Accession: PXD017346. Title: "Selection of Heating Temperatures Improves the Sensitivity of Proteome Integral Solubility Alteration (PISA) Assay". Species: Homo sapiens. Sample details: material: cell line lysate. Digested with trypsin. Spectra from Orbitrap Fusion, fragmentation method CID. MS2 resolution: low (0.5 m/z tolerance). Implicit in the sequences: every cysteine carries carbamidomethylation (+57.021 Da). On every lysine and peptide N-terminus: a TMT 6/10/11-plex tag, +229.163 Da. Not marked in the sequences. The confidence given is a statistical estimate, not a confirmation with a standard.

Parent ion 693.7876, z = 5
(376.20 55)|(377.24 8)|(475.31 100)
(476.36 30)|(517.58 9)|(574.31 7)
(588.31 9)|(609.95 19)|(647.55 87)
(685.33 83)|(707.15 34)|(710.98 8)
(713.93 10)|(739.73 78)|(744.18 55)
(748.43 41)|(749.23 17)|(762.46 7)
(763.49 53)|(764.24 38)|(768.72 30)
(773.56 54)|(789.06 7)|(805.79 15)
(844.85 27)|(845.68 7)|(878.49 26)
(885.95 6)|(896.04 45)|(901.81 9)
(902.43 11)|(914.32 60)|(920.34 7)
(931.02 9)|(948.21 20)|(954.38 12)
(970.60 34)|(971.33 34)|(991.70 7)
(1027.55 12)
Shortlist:
1. VNSEQEHFLIVPFGLLYSEVTASSLVK | strong
Modifications: only the fixed ones
Molecular formula: C155[13C]8H256N34[15N]2O46
Monoisotopic mass: 3463.9009 Da
Precursor mass error: +0.2 ppm
Backbone bonds with an ion: 9 of 26
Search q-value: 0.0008
From protein: Alpha-adducin (ADD1, P35611)
Measured neutral mass: 3463.902 Da
Residues the ladder does not order: V1-I10, V11-F13, Y17-E19, V20-A22
Ion assignments: {"376.20": "y1", "475.31": "y2", "588.31": "y3", "762.46": "y5", "517.58": "y8^2", "707.15": "y11^2", "713.93": "b10^2", "885.95": "b13^2", "914.32": "b14^2", "1027.55": "b16^2", "763.49": "b11^2 or y12^2", "970.60": "y16^2 or b15^2", "377.24": "y1 isotope", "476.36": "y2 isotope"}